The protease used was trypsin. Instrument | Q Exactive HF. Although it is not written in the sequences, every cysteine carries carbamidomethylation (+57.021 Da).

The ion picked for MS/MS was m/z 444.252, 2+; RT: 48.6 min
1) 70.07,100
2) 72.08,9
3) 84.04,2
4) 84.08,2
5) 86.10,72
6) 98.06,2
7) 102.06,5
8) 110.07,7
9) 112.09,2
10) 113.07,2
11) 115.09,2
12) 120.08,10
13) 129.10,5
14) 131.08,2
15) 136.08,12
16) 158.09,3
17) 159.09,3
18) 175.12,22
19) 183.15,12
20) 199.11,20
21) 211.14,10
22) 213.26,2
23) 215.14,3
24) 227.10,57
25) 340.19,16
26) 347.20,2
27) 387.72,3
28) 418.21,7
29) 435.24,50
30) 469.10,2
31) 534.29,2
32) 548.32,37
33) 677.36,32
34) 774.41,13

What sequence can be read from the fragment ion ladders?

The uncharged mass of the precursor at m/z 444.252 (2+) is 886.489 Da.

Take water plus a proton (19.018) as the start and read the y series from the C-terminus:
y1 175.12: +156.10 = R
y3 435.24: +260.12 = possibly L/I + M(+15.99), or P + Y
y4 548.32: +113.08 = L/I
y5 677.36: +129.04 = E
y6 774.41: +97.05 = P
How far from the last y ion to MH+? 113.09 = L/I

b series, read from the N-terminus, starting from a proton (1.007):
b2 211.14: +210.13 = possibly L/I + P
b3 340.19: +129.05 = E

That gives LPEL<260.12>R; these steps do not settle the rest. L stands for leucine or isoleucine, which have the same mass.

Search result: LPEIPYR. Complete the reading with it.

- PY: calculated 260.116, observed 260.12
Whole peptide: calculated 886.491 Da, measured 886.489.

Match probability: 99%
Peak annotations: Imm-P = 70.07, Imm-E-H2O = 84.04, Imm-L/I = 86.10, Imm-E = 102.06, Imm-R-NH3 = 112.09, Imm-Y = 136.08, y1-NH3 = 158.09, y1 = 175.12, a2 = 183.15, int. PE-CO = 199.11, b2 = 211.14, int. PE = 227.10, b3 = 340.19, y6²⁺ = 387.72, y3-NH3 = 418.21, y3 = 435.24, y4 = 548.32, y5 = 677.36, y6 = 774.41